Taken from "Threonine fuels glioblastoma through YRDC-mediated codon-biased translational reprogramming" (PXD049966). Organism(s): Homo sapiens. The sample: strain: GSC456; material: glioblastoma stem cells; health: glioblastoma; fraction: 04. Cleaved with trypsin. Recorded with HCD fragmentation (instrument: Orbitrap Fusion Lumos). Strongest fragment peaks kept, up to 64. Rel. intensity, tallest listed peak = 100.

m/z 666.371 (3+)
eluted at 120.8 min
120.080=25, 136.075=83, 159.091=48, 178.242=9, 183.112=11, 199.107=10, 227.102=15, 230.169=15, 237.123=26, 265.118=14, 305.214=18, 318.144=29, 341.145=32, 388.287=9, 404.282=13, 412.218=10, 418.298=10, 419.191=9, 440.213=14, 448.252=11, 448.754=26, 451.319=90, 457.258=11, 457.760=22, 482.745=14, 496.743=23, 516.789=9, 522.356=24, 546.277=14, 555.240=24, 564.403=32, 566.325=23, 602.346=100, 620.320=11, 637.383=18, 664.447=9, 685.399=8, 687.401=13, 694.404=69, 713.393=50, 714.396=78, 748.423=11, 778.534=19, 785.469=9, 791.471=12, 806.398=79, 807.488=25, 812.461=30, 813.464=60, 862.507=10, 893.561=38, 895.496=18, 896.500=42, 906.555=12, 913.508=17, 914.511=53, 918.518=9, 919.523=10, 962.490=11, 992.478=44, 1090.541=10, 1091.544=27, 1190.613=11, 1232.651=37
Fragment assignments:
* 451.32 = y1
* 806.40 = b4
* 694.40 = y4
* 159.09 = Imm-W
* 992.48 = b5
* 1091.54 = b6
* 807.49 = y5
* 522.36 = y2
* 637.38 = y3
* 305.21 = tag ion
* 906.56 = y6
* 620.32 = b3
* 1190.61 = b7
Top candidate: (tmtpro)-EEGWWVVIGDAK(tmtpro)
Assignment confidence: 99%
Calculated mass: 1996.0915 Da
Cleavages seen: 9 of 11
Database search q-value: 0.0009
From protein: U5 small nuclear ribonucleoprotein 200 kDa helicase (SNRNP200, O75643)
Location: 2061-2072
Organism: Homo sapiens
Measured neutral mass: 1996.091 Da